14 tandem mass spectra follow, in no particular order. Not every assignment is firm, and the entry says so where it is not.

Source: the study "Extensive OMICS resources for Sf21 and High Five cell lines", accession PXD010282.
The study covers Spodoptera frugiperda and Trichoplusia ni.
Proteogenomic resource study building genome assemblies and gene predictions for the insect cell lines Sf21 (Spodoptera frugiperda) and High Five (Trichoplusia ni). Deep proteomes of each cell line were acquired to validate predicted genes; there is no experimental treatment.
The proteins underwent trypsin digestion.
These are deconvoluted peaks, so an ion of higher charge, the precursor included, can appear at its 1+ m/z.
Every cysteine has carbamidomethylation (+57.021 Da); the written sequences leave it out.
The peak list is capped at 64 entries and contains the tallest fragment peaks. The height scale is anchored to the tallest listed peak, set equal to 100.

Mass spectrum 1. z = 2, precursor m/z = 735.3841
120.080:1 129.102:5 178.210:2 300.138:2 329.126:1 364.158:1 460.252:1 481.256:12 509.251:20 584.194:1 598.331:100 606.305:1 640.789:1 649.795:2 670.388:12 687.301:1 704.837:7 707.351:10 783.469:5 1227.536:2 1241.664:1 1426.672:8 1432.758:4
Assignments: y_4 at 460.25; y_6 +PL at 670.39; y_7 +L at 783.47; y_11 at 1241.66; b_3 +MPA at 300.14; b_6 +CNI at 687.30; y_1-H2O at 129.10
Call: MPACNILPLGQQK (probable)
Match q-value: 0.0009 | Neutral mass: 1468.754 Da | Residues the ladder does not order: M1-P2, C4-I6, P8-L9, G10-K13

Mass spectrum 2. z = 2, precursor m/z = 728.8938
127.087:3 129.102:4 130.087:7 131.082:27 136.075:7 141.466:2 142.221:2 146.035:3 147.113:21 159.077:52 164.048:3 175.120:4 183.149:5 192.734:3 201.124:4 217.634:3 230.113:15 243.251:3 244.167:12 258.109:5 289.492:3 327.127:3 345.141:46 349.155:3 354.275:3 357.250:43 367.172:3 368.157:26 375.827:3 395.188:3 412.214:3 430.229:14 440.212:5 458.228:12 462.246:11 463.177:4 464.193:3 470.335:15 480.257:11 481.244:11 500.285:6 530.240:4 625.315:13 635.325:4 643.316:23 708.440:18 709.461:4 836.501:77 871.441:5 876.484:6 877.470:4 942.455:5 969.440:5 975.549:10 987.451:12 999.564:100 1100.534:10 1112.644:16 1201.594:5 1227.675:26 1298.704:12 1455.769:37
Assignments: y_1 +K at 147.11; y_3 +PI at 357.25; y_4 +L at 470.34; y_6 +HT at 708.44; y_8 +GA at 836.50; y_9 +Y at 999.56; y_9^2+ at 500.29; y_10 +L at 1112.64; y_11 +D at 1227.68; y_12 +A at 1298.70; b_2 +SA at 159.08; b_3 +A at 230.11; b_4 +D at 345.14; b_5 +L at 458.23; b_10 at 987.45; b_11 +L at 1100.53; y_1-H2O at 129.10; y_1-NH3 at 130.09; b_4-H2O at 327.13; b_5-H2O at 440.21; b_10-H2O at 969.44; a_2 at 131.08; a_5 at 430.23; int AAD at 258.11; int GAHT at 367.17; Imm-Y at 136.08
Call: SAADLYGAHTLPIK (confident)
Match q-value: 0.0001 | Neutral mass: 1455.773 Da | Residues the ladder does not order: S1-A2, G7-A8, H9-T10, P12-I13

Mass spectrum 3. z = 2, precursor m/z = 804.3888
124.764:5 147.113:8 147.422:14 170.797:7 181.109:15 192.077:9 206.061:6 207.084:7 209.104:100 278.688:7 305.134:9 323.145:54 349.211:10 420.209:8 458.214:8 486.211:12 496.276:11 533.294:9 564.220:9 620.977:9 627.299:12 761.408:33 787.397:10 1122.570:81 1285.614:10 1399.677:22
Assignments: y_1 +K at 147.11; y_3 +TT at 349.21; y_5 +YD at 627.30; y_10 at 1122.57; y_12 +NY at 1399.68; b_2 +AH at 209.10; b_3 +N at 323.15; b_4 +Y at 486.21; b_3-H2O at 305.13; a_2 at 181.11; a_4 at 458.21; int PGEIV at 496.28
Call: AHNYPGEIVYDTTK (probable)
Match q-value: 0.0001 | Neutral mass: 1606.763 Da | Residues the ladder does not order: A1-H2, P5-V9, Y10-D11

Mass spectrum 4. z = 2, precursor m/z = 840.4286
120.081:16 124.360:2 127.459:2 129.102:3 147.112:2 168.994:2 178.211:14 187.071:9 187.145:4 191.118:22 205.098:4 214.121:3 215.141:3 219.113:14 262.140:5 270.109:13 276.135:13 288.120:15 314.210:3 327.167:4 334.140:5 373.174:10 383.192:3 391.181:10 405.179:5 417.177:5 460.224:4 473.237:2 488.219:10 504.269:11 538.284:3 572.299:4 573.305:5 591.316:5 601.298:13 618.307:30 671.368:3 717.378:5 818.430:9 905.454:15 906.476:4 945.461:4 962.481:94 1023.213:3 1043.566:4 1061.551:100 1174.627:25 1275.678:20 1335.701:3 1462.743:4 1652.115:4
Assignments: y_1 +K at 147.11; y_2 +D at 262.14; y_3 +E at 391.18; y_4 +I at 504.27; y_5 +N at 618.31; y_6 +V at 717.38; y_7 +T at 818.43; y_8 +S at 905.45; y_9 +G at 962.48; y_10 +V at 1061.55; y_11 +I at 1174.63; y_12 +T at 1275.68; b_2 +AF at 219.11; b_3 +G at 276.14; b_4 +E at 405.18; y_1-H2O at 129.10; y_3-H2O at 373.17; y_9-NH3^2+ at 473.24; b_5-H2O at 488.22; b_6-H2O at 601.30; b_10-H2O at 945.46; a_2 at 191.12; int GE at 187.07; int TI-CO at 187.15; int FG at 205.10; int VN at 214.12; int TI at 215.14; int GET-H2O at 270.11; int GET at 288.12; int TIV at 314.21; int FGE at 334.14; Imm-F at 120.08
Call: AFGETIVGSTVNIEDK (confident)
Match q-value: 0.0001 | Neutral mass: 1678.843 Da | Residues the ladder does not order: A1-F2

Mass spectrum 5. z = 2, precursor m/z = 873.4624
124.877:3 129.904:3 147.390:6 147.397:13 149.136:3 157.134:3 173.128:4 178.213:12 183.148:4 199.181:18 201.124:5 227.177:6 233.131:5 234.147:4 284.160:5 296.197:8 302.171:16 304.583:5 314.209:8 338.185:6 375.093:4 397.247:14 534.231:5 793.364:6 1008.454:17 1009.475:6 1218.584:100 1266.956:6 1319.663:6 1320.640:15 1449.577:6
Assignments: y_2 +SK at 234.15; y_7 at 793.36; y_9 +SQ at 1008.45; y_11 +PL at 1218.58; b_2 +LL at 227.18; b_3 +S at 314.21; b_3-H2O at 296.20; a_2 at 199.18; int LS-CO at 173.13; int LS at 201.12; int SLT-H2O at 284.16; int SLT at 302.17
Call: LLSLTPLSQSEDDLSK (probable)
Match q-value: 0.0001 | Neutral mass: 1744.910 Da | Residues the ladder does not order: L4-T5, P6-L7, S8-Q9, S10-L14, S15-K16

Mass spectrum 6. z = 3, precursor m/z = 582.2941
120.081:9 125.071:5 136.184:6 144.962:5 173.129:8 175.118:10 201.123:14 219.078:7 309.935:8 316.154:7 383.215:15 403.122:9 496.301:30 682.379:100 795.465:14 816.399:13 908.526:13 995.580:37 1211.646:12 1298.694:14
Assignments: y_1 +R at 175.12; y_3 +AH at 383.22; y_4 +L at 496.30; y_5 +W at 682.38; y_6 +I at 795.47; y_8 +SL at 995.58; y_10 +SE at 1211.65; y_11 +S at 1298.69; y_14^2+ +SDM at 816.40; b_2 +IS at 201.12; b_3 +D at 316.15; a_2 at 173.13; int MS at 219.08
Call: ISDMSSESLIWLAHR (confident)
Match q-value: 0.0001 | Neutral mass: 1743.860 Da | Residues the ladder does not order: S6-E7, S8-L9, A13-H14

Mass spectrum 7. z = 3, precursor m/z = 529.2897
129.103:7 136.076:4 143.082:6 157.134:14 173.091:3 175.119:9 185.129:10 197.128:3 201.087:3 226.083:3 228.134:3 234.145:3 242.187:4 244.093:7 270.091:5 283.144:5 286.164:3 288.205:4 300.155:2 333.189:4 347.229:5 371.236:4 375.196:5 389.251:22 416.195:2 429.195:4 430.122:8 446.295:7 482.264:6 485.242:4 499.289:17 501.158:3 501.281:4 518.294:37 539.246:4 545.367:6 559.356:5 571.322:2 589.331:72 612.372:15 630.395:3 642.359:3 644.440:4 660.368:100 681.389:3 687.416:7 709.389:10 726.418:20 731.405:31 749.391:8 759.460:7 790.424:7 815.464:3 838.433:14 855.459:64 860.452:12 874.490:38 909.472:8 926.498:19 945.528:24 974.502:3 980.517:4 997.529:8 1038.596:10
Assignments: y_1 +R at 175.12; y_2 +L at 288.21; y_3 +T at 389.25; y_4 +E at 518.29; y_5 +A at 589.33; y_6 +A at 660.37; y_7 +A at 731.41; y_8 +E at 860.45; y_9 +N at 974.50; b_2 +KL at 242.19; b_4 +EQ at 499.29; b_5 +L at 612.37; b_6 +N at 726.42; b_7 +E at 855.46; b_8 +A at 926.50; b_9 +A at 997.53; y_3-H2O at 371.24; y_5-H2O at 571.32; y_5-H2O^2+ at 286.16; y_6-H2O at 642.36; b_4-NH3 at 482.26; b_6-NH3 at 709.39; b_7-NH3 at 838.43; b_8-NH3 at 909.47; b_9-NH3 at 980.52; int AA at 143.08; int EA-CO at 173.09; int EA at 201.09; int NE-H2O at 226.08; int LN at 228.13; int NE at 244.09
Call: KLEQLNEAAAETLR (confident)
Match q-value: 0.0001 | Neutral mass: 1584.847 Da | Residues the ladder does not order: K1-L2, E3-Q4

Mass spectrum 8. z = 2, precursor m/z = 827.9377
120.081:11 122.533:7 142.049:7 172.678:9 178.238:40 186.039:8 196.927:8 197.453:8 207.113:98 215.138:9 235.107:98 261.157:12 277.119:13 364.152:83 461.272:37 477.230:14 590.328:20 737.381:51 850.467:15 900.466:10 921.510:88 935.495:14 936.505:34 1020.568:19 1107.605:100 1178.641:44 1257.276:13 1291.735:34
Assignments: y_2 +NK at 261.16; y_4 +SL at 461.27; y_6 +FE at 737.38; y_7 +I at 850.47; y_8 +A at 921.51; y_9 +V at 1020.57; y_10 +S at 1107.61; y_11 +A at 1178.64; y_12 +L at 1291.74; b_2 +SF at 235.11; b_3 +E at 364.15; b_4 +L at 477.23; b_9-H2O at 900.47; a_2 at 207.11; int FE at 277.12; Imm-F at 120.08
Call: SFELASVAIFESLNK (confident)
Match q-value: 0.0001 | Neutral mass: 1653.861 Da | Residues the ladder does not order: S1-F2, F10-E11, S12-L13, N14-K15

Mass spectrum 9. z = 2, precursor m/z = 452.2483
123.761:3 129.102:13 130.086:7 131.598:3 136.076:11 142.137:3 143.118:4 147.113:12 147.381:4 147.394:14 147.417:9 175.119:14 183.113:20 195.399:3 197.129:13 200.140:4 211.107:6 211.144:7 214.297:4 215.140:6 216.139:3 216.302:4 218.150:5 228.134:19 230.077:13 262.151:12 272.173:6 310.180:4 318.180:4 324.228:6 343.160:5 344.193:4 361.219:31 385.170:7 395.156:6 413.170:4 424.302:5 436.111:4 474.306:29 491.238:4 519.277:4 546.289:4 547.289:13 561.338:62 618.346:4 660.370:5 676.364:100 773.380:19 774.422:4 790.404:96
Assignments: y_1 +R at 175.12; y_2 +S at 262.15; y_3 +V at 361.22; y_4 +L at 474.31; y_5 +S at 561.34; y_6 +D at 676.36; y_7 +N at 790.40; b_2 +LN at 228.13; b_3 +D at 343.16; y_3-NH3 at 344.19; y_7-NH3 at 773.38; b_2-NH3 at 211.11; b_4-NH3 at 413.17; a_2 at 200.14; int ND at 230.08
Call: LNDSLVSR (confident)
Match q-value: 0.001 | Neutral mass: 902.482 Da | Residues the ladder does not order: none

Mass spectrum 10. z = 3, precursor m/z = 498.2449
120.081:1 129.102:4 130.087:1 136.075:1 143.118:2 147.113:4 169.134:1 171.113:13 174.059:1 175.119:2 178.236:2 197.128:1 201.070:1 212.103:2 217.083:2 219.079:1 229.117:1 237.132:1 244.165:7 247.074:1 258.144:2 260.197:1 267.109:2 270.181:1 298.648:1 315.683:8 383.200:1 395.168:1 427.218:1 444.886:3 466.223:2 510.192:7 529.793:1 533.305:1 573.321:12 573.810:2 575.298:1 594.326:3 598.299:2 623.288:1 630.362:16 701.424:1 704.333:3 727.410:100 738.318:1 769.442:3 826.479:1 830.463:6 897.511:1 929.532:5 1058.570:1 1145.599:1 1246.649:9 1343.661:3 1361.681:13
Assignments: y_1 +K at 147.11; y_5 at 573.32; y_6 +K at 701.42; y_7 +E at 830.46; y_8 +V at 929.53; y_9 +E at 1058.57; y_9^2+ at 529.79; y_10 +S at 1145.60; y_11 +T at 1246.65; y_12 +D at 1361.68; b_2 +MD at 247.07; y_1-H2O at 129.10; y_1-NH3 at 130.09; y_2-H2O at 258.14; y_12-H2O at 1343.66; a_2 at 219.08; int PSIE at 427.22
Call: MDTSEVEKPSIEK (confident)
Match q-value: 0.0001 | Neutral mass: 1491.713 Da | Residues the ladder does not order: P9-E12

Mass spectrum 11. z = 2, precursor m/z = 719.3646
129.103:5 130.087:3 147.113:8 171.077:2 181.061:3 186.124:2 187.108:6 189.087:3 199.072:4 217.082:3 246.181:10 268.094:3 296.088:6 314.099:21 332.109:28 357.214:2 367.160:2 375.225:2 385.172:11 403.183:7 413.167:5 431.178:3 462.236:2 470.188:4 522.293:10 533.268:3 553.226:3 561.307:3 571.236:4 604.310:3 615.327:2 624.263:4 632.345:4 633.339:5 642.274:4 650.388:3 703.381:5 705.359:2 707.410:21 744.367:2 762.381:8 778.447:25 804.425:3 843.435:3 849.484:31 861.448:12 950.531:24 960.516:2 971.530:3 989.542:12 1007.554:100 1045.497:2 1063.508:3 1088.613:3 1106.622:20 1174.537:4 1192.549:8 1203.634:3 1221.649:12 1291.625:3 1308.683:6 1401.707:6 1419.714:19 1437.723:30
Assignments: y_1 +K at 147.11; y_2 +V at 246.18; y_3 +E at 375.23; y_4 +F at 522.29; y_5 +K at 650.39; y_6 +G at 707.41; y_7 +A at 778.45; y_8 +A at 849.48; y_9 +T at 950.53; y_10 +G at 1007.55; y_11 +V at 1106.62; y_12 +D at 1221.65; y_13 +S at 1308.68; b_2 +ES at 217.08; b_3 +D at 332.11; b_4 +V at 431.18; b_11 at 1063.51; b_12 +E at 1192.55; b_13 +V at 1291.63; y_1-H2O at 129.10; y_1-NH3 at 130.09; y_3-H2O at 357.21; y_10-H2O at 989.54; y_11-H2O at 1088.61; y_12-H2O at 1203.63; b_2-H2O at 199.07; b_3-H2O at 314.10; b_4-H2O at 413.17; b_5-H2O at 470.19; b_6-H2O at 571.24; b_7-H2O at 642.27; b_11-H2O at 1045.50; b_12-H2O at 1174.54; a_2 at 189.09; a_4 at 403.18; prec at 1437.72; int GK at 186.12; int GKFE at 462.24
Call: ESDVGTAAGKFEVK (confident)
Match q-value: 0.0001 | Neutral mass: 1436.715 Da | Residues the ladder does not order: none

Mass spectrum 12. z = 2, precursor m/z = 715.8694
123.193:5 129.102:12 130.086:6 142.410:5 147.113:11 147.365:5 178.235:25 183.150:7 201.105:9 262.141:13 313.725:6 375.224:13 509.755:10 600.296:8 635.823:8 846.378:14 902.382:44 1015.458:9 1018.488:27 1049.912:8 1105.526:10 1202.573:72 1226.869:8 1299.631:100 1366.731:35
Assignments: y_1 +K at 147.11; y_2 +D at 262.14; y_3 +L at 375.22; b_7 at 846.38; y_1-H2O at 129.10; y_1-NH3 at 130.09
Call: KQEQM[+15.9949]ANPILDK (probable)
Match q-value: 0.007 | Neutral mass: 1429.724 Da | Residues the ladder does not order: K1-N7, P8-I9

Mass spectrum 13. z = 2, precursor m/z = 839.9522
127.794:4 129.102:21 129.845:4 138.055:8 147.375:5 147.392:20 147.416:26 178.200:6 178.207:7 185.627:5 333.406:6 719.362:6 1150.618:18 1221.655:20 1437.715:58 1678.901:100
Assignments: y_11 at 1150.62; y_12 +A at 1221.66; y_14 +SE at 1437.72; y_14^2+ at 719.36; y_1-H2O at 129.10; prec at 1678.90
Call: KISEAGSSTDLSSLRK (possible)
Neutral mass: 1677.890 Da

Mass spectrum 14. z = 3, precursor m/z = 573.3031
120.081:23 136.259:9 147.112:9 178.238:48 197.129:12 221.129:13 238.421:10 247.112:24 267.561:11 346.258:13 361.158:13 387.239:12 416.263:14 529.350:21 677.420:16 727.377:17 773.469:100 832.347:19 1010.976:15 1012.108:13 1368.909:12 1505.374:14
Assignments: y_4 at 416.26; y_5 +L at 529.35; y_7 +PF at 773.47; y_7^2+ at 387.24; b_4^2+ at 221.13; b_7 +M[+15.9949]DE at 832.35; Imm-F at 120.08
Call: KNTPM[+15.9949]DEIPFLAVAR (probable)
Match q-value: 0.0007 | Neutral mass: 1716.887 Da | Residues the ladder does not order: K1-P4, M5-E7, P9-F10, A12-R15